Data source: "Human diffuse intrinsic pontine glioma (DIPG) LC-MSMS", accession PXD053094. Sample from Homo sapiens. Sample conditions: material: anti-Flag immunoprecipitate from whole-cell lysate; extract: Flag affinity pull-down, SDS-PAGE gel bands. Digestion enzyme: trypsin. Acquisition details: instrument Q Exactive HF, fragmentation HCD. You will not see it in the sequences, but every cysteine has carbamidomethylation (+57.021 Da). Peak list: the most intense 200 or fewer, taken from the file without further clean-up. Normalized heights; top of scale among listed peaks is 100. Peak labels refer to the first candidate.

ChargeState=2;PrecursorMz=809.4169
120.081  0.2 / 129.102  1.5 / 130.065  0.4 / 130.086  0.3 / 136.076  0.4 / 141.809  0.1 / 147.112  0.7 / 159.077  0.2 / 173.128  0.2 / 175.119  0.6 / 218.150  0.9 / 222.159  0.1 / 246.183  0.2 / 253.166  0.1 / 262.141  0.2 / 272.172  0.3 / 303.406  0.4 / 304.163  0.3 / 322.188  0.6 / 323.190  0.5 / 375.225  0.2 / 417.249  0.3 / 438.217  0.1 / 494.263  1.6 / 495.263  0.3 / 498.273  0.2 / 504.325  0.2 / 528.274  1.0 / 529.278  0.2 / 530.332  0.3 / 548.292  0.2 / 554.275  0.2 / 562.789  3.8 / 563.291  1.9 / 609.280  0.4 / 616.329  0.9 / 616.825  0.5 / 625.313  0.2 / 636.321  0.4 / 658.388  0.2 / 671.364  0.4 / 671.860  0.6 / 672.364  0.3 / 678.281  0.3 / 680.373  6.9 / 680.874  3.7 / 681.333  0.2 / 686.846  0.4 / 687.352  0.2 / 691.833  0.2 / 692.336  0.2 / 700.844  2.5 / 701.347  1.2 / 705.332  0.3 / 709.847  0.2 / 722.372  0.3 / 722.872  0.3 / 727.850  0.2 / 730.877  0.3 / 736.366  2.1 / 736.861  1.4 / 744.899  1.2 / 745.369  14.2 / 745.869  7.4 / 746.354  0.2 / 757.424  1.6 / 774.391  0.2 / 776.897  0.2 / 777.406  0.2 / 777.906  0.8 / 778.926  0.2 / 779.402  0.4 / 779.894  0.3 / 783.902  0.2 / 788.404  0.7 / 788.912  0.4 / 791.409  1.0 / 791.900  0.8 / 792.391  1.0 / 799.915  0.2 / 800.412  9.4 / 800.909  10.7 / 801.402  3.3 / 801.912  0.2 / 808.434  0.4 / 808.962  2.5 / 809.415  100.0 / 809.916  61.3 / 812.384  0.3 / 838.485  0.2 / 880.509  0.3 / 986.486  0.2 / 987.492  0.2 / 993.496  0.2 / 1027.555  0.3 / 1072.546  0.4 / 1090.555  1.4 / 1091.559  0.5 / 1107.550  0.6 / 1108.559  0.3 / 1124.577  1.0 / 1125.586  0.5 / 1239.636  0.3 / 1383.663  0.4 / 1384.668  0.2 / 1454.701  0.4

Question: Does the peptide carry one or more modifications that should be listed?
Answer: No reportable modification.

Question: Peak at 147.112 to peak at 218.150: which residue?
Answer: The peaks are 71.038 apart, matching alanine (A) with residue mass 71.037.

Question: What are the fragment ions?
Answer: 120.081 [imm F]; 129.102 [y1-H2O]; 130.086 [y1-NH3]; 147.112 [y1]; 218.150 [y2]; 494.263 [y4]; 495.263 [y4 iso1]; 528.274 [b4]; 529.278 [b4 iso1]; 554.275 [b9-NH3²⁺]; 562.789 [b9²⁺]; 563.291 [b9²⁺ iso1]; 609.280 [y5]; 636.321 [b10²⁺]; 671.364 [y11-H2O²⁺]; 671.860 [y11-NH3²⁺]; 672.364 [y11-NH3²⁺ iso1]; 680.373 [y11²⁺]; 680.874 [y11²⁺ iso1]; 691.833 [b11-H2O²⁺]; 692.336 [b11-H2O²⁺ iso1]; 700.844 [b11²⁺]; 701.347 [b11²⁺ iso1]; 727.850 [b12-NH3²⁺]; 736.366 [b12²⁺]; 736.861 [b12²⁺ iso1]; 744.899 [y12²⁺]; 800.412 [parent-H2O²⁺]; 800.909 [parent-NH3²⁺]; 809.415 [parent²⁺]; 809.916 [parent²⁺ iso1]; 880.509 [b7]; 993.496 [y8]; 1072.546 [y9-H2O]; 1090.555 [y9]; 1091.559 [y9 iso1]; 1107.550 [b9-NH3]; 1108.559 [b9-NH3 iso1]; 1124.577 [b9]; 1125.586 [b9 iso1]; 1383.663 [b11-NH3]; 1384.668 [b11-NH3 iso1]; 1454.701 [b12-NH3]

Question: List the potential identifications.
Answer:
#1 EELRPVREDFEAK - 99%

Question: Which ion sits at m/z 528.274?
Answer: The ion at m/z 528.274 is b4, corresponding to the first 4 residues (EELR), charge 1+.

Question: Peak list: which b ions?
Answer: b4, b7, b9, b10, b11 and b12.